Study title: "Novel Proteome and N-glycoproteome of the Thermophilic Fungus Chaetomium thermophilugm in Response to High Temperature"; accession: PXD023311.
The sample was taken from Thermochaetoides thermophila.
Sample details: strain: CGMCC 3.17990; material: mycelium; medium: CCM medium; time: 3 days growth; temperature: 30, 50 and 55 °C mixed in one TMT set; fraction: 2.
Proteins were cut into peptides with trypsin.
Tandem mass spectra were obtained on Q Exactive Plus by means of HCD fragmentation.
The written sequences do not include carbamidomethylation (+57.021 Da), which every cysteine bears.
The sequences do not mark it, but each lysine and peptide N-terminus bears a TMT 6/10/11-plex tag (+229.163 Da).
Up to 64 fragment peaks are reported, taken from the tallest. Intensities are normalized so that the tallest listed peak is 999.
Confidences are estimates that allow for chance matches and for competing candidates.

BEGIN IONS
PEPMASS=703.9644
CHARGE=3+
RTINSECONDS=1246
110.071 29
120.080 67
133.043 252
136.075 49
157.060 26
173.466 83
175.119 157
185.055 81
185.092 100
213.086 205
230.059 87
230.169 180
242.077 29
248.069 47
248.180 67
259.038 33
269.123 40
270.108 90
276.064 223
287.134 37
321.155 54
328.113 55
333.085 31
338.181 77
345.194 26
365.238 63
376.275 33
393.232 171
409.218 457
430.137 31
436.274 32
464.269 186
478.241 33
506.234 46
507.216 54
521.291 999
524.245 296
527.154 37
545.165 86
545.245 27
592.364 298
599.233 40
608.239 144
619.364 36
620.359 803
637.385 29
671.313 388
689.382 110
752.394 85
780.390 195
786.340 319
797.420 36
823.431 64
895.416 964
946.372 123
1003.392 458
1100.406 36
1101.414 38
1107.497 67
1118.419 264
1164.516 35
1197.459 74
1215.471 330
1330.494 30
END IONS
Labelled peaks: 120.08 -> imm(F) | 133.04 -> imm(C(cam)) | 136.08 -> imm(Y) | 175.12 -> y1 | 185.09 -> internal DP-CO | 213.09 -> internal DP | 230.17 -> whole tag | 248.07 -> internal CD-CO | 270.11 -> internal PDG | 276.06 -> internal CD | 321.16 -> y2-NH3 | 328.11 -> internal DPD | 333.09 -> internal DGC | 338.18 -> y2 | 365.24 -> a1 | 393.23 -> b1 | 409.22 -> y3 | 430.14 -> internal PDGC | 436.27 -> a2 | 464.27 -> b2 | 506.23 -> y4-H2O | 507.22 -> y4-NH3 | 521.29 -> b3 | 524.25 -> y4 | 545.17 -> internal PDGCD | 592.36 -> a4 | 599.23 -> y10-H2O^2+ | 608.24 -> y10^2+ | 620.36 -> b4 | 671.31 -> y5 | 752.39 -> a5 | 780.39 -> b5 | 786.34 -> y6 | 895.42 -> b6 | 946.37 -> y7 | 1003.39 -> y8 | 1100.41 -> y9-H2O | 1101.41 -> y9-H2O iso1 | 1107.50 -> b8 | 1118.42 -> y9 | 1164.52 -> b9 | 1197.46 -> y10-H2O | 1215.47 -> y10 | 1330.49 -> y11
Sequence: YAGVCDPDGCDFN[Deamidated]AYR (high)
Formula: C87[13C]4H129N22[15N]O31S2
Precursor error: -2.7 ppm
Share of listed intensity explained: 90%
Backbone bonds with an ion: 15 of 15
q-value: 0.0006
Species: Chaetomium thermophilum
Precursor neutral mass: 2108.871 Da
Order not shown by the fragments: none